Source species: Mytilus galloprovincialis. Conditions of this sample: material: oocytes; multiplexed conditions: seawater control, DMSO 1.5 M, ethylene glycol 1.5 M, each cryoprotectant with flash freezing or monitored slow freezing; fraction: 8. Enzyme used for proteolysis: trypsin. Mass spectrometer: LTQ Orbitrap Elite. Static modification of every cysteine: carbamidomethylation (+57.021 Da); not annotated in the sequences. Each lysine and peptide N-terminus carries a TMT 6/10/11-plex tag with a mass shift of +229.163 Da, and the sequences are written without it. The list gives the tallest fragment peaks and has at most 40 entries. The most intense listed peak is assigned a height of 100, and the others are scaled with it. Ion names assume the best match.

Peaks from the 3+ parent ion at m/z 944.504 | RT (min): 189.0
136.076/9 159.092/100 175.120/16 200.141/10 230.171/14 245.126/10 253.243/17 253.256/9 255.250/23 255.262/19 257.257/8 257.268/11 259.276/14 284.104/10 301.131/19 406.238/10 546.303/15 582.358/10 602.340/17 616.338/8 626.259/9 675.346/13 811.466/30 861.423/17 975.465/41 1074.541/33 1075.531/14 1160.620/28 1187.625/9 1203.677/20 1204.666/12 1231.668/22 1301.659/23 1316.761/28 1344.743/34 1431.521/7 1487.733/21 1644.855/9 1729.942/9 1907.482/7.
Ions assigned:
immonium Y 136.076
immonium W 159.092
y1 175.120
cleaved tag 230.171
y2-NH3 245.126
internal WN 301.131
b5++ 406.238
y5 546.303
b3-NH3 582.358
b9++ 616.338
y6 675.346
b5 811.466
y7 861.423
y8 975.465
y9 1074.541
b8 1160.620
y10 1187.625
a9 1203.677
b9 1231.668
y11 1301.659
a10 1316.761
b10 1344.743
y12 1487.733
b12 1644.855
Matches:
  NVRPDYVSAIWNIVNWENVASR	firm, 99%
PTMs: only the fixed ones; Intensity explained: 73%; Stretches of unproven order: N1-D5, Y6-S8, N18-S21